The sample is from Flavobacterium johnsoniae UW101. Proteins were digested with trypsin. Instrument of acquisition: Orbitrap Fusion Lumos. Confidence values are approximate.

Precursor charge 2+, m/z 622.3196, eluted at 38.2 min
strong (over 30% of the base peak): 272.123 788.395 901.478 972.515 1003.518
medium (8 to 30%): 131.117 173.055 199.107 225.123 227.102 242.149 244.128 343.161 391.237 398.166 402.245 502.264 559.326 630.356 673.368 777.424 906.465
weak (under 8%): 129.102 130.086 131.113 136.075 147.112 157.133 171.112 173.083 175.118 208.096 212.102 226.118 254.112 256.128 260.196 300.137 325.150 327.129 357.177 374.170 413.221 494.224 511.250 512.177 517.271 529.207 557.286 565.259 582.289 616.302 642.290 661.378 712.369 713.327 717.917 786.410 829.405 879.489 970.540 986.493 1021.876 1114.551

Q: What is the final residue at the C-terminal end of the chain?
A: Lysine [K].

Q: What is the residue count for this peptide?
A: Its length is 12 residues.

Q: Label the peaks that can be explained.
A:
- 147.112: y1
- 260.196: y2
- 391.237: y3
- 559.326: y5
- 673.368: y6
- 788.395: y7
- 901.478: y8
- 972.515: y9
- 173.055: b2
- 272.123: b3
- 343.161: b4
- 129.102: y1-H2O
- 130.086: y1-NH3
- 254.112: b3-H2O
- 325.150: b4-H2O
- 244.128: a3
- 171.112: int. VA
- 212.102: int. NP
- 300.137: int. PAM
- 327.129: int. DNP
- 398.166: int. DNPA
- 413.221: int. PAML

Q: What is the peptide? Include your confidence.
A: DGVAIDNPAMLK (0.99)
Probably mixed in: LQPEFIDNIR/2 at m/z 622.83, with y1 175.118, b2 242.149, y3 402.245, y4 517.271, y5 630.356, y6 777.424, y7 906.465, y8 1003.518